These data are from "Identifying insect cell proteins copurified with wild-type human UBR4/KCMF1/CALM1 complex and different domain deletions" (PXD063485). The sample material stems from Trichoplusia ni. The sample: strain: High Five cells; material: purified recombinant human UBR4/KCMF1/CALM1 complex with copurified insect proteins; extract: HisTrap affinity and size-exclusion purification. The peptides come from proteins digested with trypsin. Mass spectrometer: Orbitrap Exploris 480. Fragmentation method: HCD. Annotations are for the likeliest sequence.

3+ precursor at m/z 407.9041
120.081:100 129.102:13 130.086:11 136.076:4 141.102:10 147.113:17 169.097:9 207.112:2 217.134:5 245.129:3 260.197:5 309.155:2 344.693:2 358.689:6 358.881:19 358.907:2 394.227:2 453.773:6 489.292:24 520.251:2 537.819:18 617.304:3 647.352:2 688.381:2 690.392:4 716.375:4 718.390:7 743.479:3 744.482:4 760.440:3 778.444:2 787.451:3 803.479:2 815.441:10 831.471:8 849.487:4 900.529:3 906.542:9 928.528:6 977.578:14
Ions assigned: {"y1": 147.113, "y2": 260.197, "y6": 743.479, "y7": 906.542, "y7++": 453.773, "y8": 977.578, "y8++": 489.292, "y9++": 537.819, "y9+++": 358.881, "b2": 245.129, "y1-H2O": 129.102, "y1-NH3": 130.086, "a2": 217.134, "internal PA-CO": 141.102, "internal PA": 169.097, "internal AYER": 520.251, "internal PAYER": 617.304, "internal PAYERV": 716.375, "F immonium": 120.081, "Y immonium": 136.076}
Proposed peptide: FPAYERVVLK
Confidence: high
PTMs: none
Calculated mass: 1220.6917 Da
Precursor mass error: -1.0 ppm
From protein: Tight junction protein ZO-1-like isoform X1 (LOC113499368, A0A7E5W4N3)
Protein's organism: Trichoplusia ni
Precursor neutral mass: 1220.690 Da